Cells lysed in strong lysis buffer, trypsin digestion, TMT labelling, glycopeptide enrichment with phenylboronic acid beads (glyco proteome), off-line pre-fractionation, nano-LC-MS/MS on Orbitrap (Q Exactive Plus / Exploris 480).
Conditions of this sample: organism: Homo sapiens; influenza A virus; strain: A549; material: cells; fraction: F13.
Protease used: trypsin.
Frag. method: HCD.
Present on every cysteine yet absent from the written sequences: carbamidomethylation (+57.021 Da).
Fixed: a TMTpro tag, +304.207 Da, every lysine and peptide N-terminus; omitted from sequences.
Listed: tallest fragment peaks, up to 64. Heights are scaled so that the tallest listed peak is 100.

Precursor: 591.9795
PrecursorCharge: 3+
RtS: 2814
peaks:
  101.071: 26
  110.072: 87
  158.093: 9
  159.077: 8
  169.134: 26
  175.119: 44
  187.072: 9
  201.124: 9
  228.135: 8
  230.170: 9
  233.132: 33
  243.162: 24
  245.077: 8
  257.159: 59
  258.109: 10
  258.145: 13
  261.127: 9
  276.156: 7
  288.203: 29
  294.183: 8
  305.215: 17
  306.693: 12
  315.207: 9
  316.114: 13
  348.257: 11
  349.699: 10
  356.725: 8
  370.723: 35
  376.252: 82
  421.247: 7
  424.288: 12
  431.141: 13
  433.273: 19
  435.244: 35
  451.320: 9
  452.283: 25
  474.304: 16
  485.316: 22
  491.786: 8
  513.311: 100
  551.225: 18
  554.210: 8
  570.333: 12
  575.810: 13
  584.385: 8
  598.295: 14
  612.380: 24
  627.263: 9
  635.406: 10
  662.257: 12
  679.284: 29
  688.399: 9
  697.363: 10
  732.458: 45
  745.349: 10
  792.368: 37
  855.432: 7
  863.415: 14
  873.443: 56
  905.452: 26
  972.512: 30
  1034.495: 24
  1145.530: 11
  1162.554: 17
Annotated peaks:
| m/z | ion |
|---|---|
| 175.119 | y1 +R |
| 551.225 | y4 +CSE |
| 679.284 | y5 +Q |
| 792.368 | y6 +L |
| 905.452 | y7 +L |
| 1034.495 | y8 +E |
| 1162.554 | y9 +Q |
| 376.252 | b1 +A |
| 513.311 | b2 +H |
| 257.159 | b2^2 |
| 612.380 | b3 +V |
| 306.693 | b3^2 |
| 370.723 | b4^2 +Q |
| 435.244 | b5^2 +E |
| 491.786 | b6^2 +L |
| 158.093 | y1-17 |
| 662.257 | y5-17 |
| 1145.530 | y9-17 |
| 348.257 | a1 |
| 485.316 | a2 |
| 584.385 | a3 |
| 228.135 | internal VQ |
| 258.109 | internal QE |
| 101.071 | immonium Q |
| 110.072 | immonium H |
| 305.215 | intact tag |
Top hit: AHVQELLQCSER - 99%
PTMs: only the fixed ones
Elemental formula: C68[13C]7H125N21[15N]2O24S
Calculated monoisotopic mass: 1772.9164 Da
Precursor error: +0.1 ppm